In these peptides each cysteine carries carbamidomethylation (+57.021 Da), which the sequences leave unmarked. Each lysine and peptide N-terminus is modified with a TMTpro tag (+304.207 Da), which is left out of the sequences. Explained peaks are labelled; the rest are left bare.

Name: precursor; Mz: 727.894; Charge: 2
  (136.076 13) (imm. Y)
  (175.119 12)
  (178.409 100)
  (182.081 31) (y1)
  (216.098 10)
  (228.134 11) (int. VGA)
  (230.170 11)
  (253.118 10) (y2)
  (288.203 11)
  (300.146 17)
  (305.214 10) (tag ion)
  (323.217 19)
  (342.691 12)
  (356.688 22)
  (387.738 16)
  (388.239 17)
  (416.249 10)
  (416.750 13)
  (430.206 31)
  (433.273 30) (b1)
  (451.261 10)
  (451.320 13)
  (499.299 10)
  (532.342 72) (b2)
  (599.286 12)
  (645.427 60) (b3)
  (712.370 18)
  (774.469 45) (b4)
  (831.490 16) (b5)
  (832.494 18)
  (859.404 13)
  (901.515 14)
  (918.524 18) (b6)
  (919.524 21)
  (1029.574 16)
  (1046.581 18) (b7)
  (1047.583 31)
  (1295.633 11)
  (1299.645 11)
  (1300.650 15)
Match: QVLEGSQVGAY [0.99]
Modifications: only the fixed ones | Molecular formula: C58[13C]7H104N14[15N]2O21 | Intensity explained: 39% | Cleavages seen: 9 of 10 | Organism: Homo sapiens | Specificity: one end was not made by the enzyme | Residues the ladder does not order: V8-G9

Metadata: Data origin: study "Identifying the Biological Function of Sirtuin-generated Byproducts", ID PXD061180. Sample source (organism): Homo sapiens. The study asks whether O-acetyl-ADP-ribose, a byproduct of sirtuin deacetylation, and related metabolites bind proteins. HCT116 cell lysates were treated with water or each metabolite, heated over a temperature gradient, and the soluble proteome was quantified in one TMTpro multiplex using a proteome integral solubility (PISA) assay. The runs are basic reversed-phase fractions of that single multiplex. Recorded for this sample: strain: HCT116; material: cell lysate; extract: soluble fraction after 48-58 °C heat gradient; multiplexed treatments: water control, O-acetyl-ADP-ribose, ADP-ribose, nicotinamide, NAD, AMP (1 mM each). Cleaved with trypsin. The peptide ions were fragmented by HCD; the mass spectrometer was Orbitrap Fusion Lumos.